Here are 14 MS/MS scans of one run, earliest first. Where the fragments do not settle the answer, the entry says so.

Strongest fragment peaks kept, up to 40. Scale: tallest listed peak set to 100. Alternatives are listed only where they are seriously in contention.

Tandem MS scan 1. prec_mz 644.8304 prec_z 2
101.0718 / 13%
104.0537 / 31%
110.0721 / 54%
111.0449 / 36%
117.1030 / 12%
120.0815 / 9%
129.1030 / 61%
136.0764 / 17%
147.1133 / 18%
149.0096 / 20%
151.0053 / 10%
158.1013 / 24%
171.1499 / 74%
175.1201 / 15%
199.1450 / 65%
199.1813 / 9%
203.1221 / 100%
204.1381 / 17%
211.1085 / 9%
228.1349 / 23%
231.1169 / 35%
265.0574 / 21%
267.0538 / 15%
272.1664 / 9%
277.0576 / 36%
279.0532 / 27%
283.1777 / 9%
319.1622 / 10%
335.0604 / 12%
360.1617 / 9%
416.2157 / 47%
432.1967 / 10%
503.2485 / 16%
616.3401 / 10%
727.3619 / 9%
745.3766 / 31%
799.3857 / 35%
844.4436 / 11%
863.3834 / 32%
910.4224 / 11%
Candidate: no peptide assigned

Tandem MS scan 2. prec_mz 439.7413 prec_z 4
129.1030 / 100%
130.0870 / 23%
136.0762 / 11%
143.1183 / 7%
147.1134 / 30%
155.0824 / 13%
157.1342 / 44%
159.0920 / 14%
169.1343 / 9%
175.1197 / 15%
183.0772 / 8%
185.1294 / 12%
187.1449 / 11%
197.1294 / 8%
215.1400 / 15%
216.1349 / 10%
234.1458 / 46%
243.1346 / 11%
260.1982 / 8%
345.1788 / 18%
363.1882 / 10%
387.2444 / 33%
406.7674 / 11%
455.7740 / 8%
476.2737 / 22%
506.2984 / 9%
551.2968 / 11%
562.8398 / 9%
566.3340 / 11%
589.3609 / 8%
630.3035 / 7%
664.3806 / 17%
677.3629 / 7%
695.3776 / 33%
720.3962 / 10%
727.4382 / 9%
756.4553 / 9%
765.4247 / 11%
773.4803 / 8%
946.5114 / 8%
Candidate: KGMDAELTHPAIFR(+14.02)R
Estimated confidence: 35%
Not ruled out: none of these (65%)
Peak labels: 175.1197 -> y1, 387.2444 -> y6^2, 455.7740 -> y7^2, 506.2984 -> y8^2, 562.8398 -> y9^2, 720.3962 -> y12^2, 756.4553 -> y6-NH3, 773.4803 -> y6

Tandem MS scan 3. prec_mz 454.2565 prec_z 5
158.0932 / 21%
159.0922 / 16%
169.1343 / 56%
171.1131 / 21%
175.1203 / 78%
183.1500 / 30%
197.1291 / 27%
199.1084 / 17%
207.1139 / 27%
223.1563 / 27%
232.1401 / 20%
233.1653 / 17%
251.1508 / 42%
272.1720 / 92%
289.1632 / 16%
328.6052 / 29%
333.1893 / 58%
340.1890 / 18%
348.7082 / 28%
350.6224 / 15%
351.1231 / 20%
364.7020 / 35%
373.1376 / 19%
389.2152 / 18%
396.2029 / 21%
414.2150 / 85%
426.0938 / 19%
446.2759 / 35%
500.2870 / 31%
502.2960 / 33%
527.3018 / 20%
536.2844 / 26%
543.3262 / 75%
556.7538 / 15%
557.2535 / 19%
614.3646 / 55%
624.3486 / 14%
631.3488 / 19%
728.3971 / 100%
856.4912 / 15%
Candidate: YLHIPVSTKEEIKPELVDR as its M+1 isotope
Estimated confidence: 99%
Cleavages seen: 9 of 18
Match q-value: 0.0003
Peak labels: 158.0932 -> y1-NH3, 175.1203 -> y1, 340.1890 -> internal-PEL, 364.7020 -> y6^2, 389.2152 -> y3, 396.2029 -> b3-H2O, 414.2150 -> b3, 502.2960 -> y4, 527.3018 -> b4, 624.3486 -> b5, 631.3488 -> y5, 728.3971 -> y6, 856.4912 -> y7

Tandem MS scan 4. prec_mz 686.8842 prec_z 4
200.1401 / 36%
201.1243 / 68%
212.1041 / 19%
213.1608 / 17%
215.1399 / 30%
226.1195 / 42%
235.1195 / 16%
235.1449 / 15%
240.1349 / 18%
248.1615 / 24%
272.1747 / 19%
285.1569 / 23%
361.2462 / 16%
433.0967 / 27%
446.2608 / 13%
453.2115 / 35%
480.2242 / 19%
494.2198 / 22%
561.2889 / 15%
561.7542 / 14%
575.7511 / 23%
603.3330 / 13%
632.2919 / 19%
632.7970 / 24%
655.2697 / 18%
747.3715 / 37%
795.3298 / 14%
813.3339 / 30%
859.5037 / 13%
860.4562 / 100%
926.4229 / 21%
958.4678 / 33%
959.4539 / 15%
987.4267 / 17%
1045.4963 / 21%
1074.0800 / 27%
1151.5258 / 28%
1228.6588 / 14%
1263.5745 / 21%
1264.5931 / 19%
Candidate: GQVLAKPGSITPHTKYEAEVYILTK as its M+1 isotope
Estimated confidence: 75%
Not ruled out: none of these (25%)
Peak labels: 248.1615 -> y2, 285.1569 -> b3, 361.2462 -> y3, 603.3330 -> b17^3, 1074.0800 -> y19^2, 1228.6588 -> y10

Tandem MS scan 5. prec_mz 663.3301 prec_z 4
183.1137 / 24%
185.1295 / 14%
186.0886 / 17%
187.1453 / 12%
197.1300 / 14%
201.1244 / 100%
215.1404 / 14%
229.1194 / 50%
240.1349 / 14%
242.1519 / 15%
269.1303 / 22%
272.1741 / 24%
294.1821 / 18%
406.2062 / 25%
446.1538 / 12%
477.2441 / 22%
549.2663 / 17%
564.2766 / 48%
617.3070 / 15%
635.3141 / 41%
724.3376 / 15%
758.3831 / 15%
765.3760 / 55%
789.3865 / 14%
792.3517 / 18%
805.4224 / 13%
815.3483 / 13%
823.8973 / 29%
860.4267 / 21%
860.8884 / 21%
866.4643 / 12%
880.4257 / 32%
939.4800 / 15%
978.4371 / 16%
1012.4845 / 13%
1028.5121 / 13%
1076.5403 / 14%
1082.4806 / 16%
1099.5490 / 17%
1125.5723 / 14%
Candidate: NSEDLAGQIAALQEMHSATEEKFK as its M+3 isotope
Estimated confidence: 90%
Cleavages seen: 7 of 23
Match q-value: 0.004
Peak labels: 294.1821 -> y2, 446.1538 -> b4, 724.3376 -> y12-NH3^2, 789.3865 -> y13^2, 815.3483 -> b8, 860.4267 -> y15^2, 939.4800 -> y8, 1076.5403 -> y9

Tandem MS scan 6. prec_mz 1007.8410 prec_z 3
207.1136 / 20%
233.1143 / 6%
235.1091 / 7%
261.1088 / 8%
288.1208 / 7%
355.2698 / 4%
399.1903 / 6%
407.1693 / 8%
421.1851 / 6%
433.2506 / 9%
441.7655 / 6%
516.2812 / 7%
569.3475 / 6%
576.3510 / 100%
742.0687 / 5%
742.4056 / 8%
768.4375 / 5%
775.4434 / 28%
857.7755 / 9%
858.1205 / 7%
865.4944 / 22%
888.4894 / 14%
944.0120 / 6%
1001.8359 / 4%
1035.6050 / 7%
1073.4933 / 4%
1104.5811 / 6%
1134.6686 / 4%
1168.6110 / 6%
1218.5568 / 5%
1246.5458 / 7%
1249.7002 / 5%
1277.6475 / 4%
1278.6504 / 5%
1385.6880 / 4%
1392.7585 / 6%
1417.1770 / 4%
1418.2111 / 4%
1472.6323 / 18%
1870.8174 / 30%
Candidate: SFSEAFEYREPEPSVDVGLPLRPTE(+14.02)R
Estimated confidence: 25%
Not ruled out: SFSEAFEYREPEPSVDVGLPLRPTER(+14.02) (10%); none of these (65%)
The peaks do not settle the modification site.
Peak labels for the first candidate: 207.1136 -> a2, 235.1091 -> b2, 288.1208 -> internal-SEA, 399.1903 -> internal-PSVD, 433.2506 -> y7-NH3^2, 441.7655 -> y7^2, 516.2812 -> y4, 576.3510 -> y10^2, 768.4375 -> y6-NH3, 775.4434 -> y14^2, 865.4944 -> y7-NH3, 888.4894 -> y16^2, 944.0120 -> y17-H2O^2, 1001.8359 -> p-H2O^3, 1035.6050 -> y9-NH3, 1134.6686 -> y10-NH3, 1168.6110 -> y20-NH3^2, 1218.5568 -> a10, 1246.5458 -> b10, 1249.7002 -> y11-NH3, 1277.6475 -> y22-NH3^2, 1385.6880 -> y24-NH3^2, 1472.6323 -> b12, 1870.8174 -> b16

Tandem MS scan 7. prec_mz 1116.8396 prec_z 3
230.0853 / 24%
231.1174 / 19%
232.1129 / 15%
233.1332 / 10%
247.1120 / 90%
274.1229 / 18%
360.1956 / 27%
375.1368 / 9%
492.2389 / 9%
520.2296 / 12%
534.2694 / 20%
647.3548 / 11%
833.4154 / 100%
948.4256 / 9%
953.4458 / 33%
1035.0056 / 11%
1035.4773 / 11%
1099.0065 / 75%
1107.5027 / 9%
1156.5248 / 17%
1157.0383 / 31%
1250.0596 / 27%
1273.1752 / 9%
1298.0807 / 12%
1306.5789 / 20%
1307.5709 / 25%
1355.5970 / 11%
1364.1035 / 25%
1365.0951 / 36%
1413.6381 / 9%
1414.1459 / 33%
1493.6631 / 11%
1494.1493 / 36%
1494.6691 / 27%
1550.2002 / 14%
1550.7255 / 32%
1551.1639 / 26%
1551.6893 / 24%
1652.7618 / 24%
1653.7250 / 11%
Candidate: VM(+15.99)IC(+57.02)VDNWDGAYPRPIYGNC(+57.02)DGEIGGTSGR as its M+3 isotope
Estimated confidence: 90%
Cleavages seen: 13 of 29
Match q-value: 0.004
Peak labels: 247.1120 -> b2, 274.1229 -> internal-IC(+57.02), 360.1956 -> b3, 375.1368 -> internal-C(+57.02)VD, 520.2296 -> b4, 534.2694 -> y6, 647.3548 -> y7, 833.4154 -> y9, 948.4256 -> y10, 953.4458 -> y18^2, 1099.0065 -> y21^2, 1156.5248 -> y22^2, 1298.0807 -> y24-NH3^2, 1306.5789 -> y24^2, 1355.5970 -> y25-NH3^2, 1364.1035 -> y25^2, 1413.6381 -> y26^2, 1414.1459 -> y26^2 13C, 1493.6631 -> y27^2, 1550.2002 -> y28^2, 1652.7618 -> y16

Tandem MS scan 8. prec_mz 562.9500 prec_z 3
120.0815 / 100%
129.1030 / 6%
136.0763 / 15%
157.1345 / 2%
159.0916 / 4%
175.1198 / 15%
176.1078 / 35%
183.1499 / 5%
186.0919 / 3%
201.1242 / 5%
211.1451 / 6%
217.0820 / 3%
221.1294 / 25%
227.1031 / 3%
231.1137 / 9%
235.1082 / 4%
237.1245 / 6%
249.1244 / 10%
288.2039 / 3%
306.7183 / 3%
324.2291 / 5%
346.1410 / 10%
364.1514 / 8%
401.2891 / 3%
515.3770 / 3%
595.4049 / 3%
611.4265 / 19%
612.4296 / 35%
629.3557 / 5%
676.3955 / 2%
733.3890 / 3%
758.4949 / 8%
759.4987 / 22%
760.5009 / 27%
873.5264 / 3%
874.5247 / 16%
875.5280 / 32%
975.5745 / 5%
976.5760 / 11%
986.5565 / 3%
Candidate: IAFEEGTFYPELE(+14.02)K
Estimated confidence: 20%
Not ruled out: IAFEEGTFYPE(+14.02)LEK (20%); none of these (60%)
The peaks do not settle the modification site.
Peak labels for the first candidate: 120.0815 -> F immonium, 129.1030 -> y1-H2O, 136.0763 -> Y immonium, 157.1345 -> a2, 629.3557 -> y5

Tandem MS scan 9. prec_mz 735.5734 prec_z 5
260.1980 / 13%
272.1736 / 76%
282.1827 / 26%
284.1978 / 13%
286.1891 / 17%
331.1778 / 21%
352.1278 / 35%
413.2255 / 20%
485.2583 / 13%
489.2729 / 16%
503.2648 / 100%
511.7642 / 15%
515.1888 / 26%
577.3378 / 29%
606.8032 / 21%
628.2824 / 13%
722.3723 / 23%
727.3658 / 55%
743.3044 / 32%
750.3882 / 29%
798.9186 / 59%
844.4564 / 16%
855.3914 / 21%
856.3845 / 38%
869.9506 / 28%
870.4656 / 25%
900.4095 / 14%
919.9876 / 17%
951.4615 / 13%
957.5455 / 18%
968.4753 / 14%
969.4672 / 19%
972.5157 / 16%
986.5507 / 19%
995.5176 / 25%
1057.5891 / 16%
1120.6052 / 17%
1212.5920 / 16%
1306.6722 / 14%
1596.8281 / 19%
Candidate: LDTTRYPTQEEGMEALVAAPHEVENWKGPYLK as its M+1 isotope
Estimated confidence: 60%
Not ruled out: none of these (40%)
Peak labels: 260.1980 -> y2, 577.3378 -> y5, 750.3882 -> b6, 798.9186 -> y13^2, 869.9506 -> y15^2, 1596.8281 -> y13

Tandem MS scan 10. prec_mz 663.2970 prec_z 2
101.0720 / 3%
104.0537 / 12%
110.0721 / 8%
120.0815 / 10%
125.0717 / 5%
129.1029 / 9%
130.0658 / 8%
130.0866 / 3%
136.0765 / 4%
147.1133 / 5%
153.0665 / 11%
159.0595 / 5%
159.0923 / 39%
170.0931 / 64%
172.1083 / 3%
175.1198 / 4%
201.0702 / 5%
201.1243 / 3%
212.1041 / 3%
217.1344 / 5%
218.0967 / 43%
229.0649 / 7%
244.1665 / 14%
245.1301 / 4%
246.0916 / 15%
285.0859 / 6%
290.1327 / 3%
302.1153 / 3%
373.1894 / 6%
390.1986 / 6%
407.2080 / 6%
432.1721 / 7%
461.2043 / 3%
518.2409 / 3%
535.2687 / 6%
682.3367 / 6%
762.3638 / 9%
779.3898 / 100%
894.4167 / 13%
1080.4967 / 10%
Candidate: NMWDPFQSMR(+14.02)
Estimated confidence: 80%
Not ruled out: none of these (20%)
Peak labels: 101.0720 -> Q immonium, 104.0537 -> M immonium, 120.0815 -> F immonium, 159.0923 -> W immonium, 172.1083 -> y1-NH3, 217.1344 -> internal-PF-CO, 218.0967 -> a2, 229.0649 -> b2-NH3, 245.1301 -> internal-PF, 246.0916 -> b2, 302.1153 -> internal-WD, 373.1894 -> internal-PFQ, 390.1986 -> y6^2, 407.2080 -> y3, 432.1721 -> b3, 518.2409 -> y4-NH3, 535.2687 -> y4, 682.3367 -> y5, 762.3638 -> y6-NH3, 779.3898 -> y6, 894.4167 -> y7, 1080.4967 -> y8

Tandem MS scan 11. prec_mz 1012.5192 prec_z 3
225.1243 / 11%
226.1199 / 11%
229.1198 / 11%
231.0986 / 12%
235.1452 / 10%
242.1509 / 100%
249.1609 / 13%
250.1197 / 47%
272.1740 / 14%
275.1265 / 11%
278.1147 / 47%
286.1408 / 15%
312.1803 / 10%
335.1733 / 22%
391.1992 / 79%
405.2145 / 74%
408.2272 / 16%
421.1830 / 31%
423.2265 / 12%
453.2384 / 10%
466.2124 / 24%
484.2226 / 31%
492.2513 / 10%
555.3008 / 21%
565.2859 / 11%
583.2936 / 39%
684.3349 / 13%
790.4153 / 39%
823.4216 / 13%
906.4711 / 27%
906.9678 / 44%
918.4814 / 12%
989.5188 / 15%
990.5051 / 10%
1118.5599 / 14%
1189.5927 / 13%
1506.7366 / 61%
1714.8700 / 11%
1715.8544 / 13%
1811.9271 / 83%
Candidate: NYLFTPGPTMVPPEVSLAEAQPMIHHR as its M+3 isotope
Estimated confidence: 90%
Cleavages seen: 11 of 26
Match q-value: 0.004
Peak labels: 225.1243 -> y3^2, 250.1197 -> a2, 278.1147 -> b2, 312.1803 -> y2, 391.1992 -> b3, 423.2265 -> internal-VPPE, 484.2226 -> internal-PGPTM, 583.2936 -> internal-PGPTMV, 790.4153 -> y6, 906.4711 -> y16^2, 906.9678 -> y16^2 13C, 918.4814 -> y7, 989.5188 -> y8, 1118.5599 -> y9, 1189.5927 -> y10, 1714.8700 -> y15, 1811.9271 -> y16

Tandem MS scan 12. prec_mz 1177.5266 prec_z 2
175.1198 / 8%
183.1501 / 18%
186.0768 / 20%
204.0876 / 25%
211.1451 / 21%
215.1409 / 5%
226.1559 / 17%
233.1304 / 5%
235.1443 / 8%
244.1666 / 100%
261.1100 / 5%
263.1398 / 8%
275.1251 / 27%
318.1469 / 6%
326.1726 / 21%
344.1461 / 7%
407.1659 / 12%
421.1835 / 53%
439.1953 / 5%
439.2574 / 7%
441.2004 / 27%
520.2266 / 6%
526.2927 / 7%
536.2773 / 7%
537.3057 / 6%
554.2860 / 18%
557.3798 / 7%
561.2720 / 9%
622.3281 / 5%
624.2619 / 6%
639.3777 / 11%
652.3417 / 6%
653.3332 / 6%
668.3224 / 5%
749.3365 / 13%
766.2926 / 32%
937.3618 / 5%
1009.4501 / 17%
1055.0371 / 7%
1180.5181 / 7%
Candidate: LPLDDLN(+0.98)NYDGNPYGMAMDPK
Estimated confidence: 45%
Not ruled out: LPLDDLNN(+0.98)YDGNPYGMAMDPK (35%); LPLDDLNNYDGNPYGMAMDPK as its M+1 isotope (5%); none of these (15%)
Peak labels for the first candidate: 183.1501 -> a2, 211.1451 -> b2, 226.1559 -> y2-H2O, 244.1666 -> y2, 318.1469 -> internal-PYG, 326.1726 -> internal-PLD, 344.1461 -> internal-LDD, 439.2574 -> b4, 441.2004 -> internal-PLDD, 520.2266 -> internal-PYGMA, 526.2927 -> a5, 536.2773 -> b5-H2O, 554.2860 -> b5, 561.2720 -> y5, 749.3365 -> y7, 1009.4501 -> y9, 1180.5181 -> y11

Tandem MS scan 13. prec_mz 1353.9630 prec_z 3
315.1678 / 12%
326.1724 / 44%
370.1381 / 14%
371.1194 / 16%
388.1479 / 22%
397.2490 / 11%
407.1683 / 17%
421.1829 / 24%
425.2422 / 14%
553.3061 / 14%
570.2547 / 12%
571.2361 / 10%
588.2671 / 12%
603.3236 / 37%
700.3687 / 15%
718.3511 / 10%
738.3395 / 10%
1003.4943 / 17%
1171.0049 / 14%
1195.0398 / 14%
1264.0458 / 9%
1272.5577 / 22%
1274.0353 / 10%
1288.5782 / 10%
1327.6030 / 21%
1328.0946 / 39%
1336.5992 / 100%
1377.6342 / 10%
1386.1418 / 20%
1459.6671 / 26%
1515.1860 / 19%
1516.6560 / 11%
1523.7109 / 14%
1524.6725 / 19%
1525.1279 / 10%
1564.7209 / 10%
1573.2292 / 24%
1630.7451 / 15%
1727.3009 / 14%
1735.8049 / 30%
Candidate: SLNTGDPLDVQFVPGESTYFNMAVWNGDREDRN(+0.98)GQK as its M+2 isotope
Estimated confidence: 80%
Not ruled out: none of these (20%)
Peak labels: 315.1678 -> b3, 326.1724 -> internal-DPL, 388.1479 -> internal-NTGD, 425.2422 -> internal-PLDV, 570.2547 -> b6-H2O, 571.2361 -> b6-NH3, 588.2671 -> b6, 603.3236 -> y5, 700.3687 -> internal-PLDVQF, 718.3511 -> y6, 738.3395 -> y12^2, 1003.4943 -> y8, 1195.0398 -> y20^2, 1272.5577 -> y11-NH3, 1327.6030 -> y23-H2O^2, 1328.0946 -> y23-NH3^2, 1336.5992 -> y23^2, 1386.1418 -> y24^2, 1459.6671 -> y25^2, 1515.1860 -> y26-NH3^2, 1523.7109 -> y26^2, 1564.7209 -> y27-NH3^2, 1573.2292 -> y27^2, 1630.7451 -> y28^2, 1727.3009 -> y30-NH3^2, 1735.8049 -> y30^2

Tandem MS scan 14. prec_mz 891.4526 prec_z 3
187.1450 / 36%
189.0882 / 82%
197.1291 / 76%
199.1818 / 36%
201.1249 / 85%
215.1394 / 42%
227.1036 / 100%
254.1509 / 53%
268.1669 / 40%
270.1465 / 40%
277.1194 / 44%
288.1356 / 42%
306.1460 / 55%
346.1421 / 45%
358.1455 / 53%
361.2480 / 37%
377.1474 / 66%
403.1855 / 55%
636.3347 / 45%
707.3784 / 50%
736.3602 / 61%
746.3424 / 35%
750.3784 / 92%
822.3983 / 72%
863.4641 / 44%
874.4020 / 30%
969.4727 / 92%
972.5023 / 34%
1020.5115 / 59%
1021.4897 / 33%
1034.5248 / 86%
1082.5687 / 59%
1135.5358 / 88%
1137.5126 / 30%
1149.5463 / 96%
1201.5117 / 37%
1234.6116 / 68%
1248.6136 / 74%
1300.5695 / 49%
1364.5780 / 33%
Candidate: DTFEGPVILFPEMILFDSGMATIK as its M+1 isotope
Estimated confidence: 90%
Cleavages seen: 7 of 23
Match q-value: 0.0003
Peak labels: 189.0882 -> a2, 254.1509 -> internal-GPV, 346.1421 -> b3-H2O, 358.1455 -> internal-PEM, 361.2480 -> y3, 403.1855 -> y8-NH3^2, 707.3784 -> y7, 746.3424 -> b7, 822.3983 -> y8, 969.4727 -> y9, 972.5023 -> b9, 1082.5687 -> y10

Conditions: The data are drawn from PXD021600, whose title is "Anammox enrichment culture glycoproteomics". The study covers Candidatus Kuenenia stuttgartensis and Candidatus Brocadia sapporoensis. Sample details: material: enrichment culture biomass. The sample was digested using trypsin. The spectra come from Q Exactive, and fragmentation was by HCD.